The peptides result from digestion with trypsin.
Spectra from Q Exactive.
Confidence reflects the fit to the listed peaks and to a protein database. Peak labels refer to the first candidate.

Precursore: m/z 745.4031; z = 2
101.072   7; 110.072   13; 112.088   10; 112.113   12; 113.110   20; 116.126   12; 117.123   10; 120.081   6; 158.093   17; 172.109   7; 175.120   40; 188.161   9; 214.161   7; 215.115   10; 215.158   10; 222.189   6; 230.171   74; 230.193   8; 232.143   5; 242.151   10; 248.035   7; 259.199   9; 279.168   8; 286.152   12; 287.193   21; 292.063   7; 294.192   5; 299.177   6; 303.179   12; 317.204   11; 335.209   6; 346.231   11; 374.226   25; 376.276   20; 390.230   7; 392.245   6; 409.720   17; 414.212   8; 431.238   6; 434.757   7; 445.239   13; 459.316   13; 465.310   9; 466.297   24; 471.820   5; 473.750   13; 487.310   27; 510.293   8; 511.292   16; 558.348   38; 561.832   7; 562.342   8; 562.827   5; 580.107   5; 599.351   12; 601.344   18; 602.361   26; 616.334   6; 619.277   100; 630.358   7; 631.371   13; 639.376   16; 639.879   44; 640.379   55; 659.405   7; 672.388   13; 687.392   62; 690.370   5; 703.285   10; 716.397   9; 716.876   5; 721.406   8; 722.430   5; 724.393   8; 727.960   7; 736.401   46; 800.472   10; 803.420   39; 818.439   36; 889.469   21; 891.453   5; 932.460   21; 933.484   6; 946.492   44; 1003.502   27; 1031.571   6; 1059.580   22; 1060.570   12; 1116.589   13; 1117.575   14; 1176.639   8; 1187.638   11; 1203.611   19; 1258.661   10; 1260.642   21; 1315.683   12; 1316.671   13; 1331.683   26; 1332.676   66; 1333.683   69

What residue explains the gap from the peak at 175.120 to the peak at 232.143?
The two peaks differ by 57.023; this matches glycine (G), residue mass 57.021.

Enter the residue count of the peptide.
13 amino acid residues.

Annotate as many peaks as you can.
- 175.12: y1
- 232.14: y2
- 303.18: y3
- 431.24: y4
- 601.34: y6
- 672.39: y7
- 803.42: y8
- 932.46: y9
- 1003.50: y10
- 1116.59: y11
- 1203.61: y12
- 287.19: b1
- 374.23: b2
- 487.31: b3
- 558.35: b4
- 687.39: b5
- 818.44: b6
- 889.47: b7
- 946.49: b8
- 1059.58: b9
- 1187.64: b10
- 1258.66: b11
- 1315.68: b12
- 158.09: y1-NH3
- 215.12: y2-NH3
- 286.15: y3-NH3
- 414.21: y4-NH3
- 259.20: a1
- 346.23: a2
- 459.32: a3
- 736.40: precursor-H2O++
- 242.15: int. AGL
- 101.07: imm(Q)
- 112.09: imm(R-NH3)
- 230.17: intact tag

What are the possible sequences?
1. (tmt)-GSLAEMAGLQAGR, probability 99%

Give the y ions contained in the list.
y1, y2, y3, y4, y6, y7, y8, y9, y10, y11 and y12.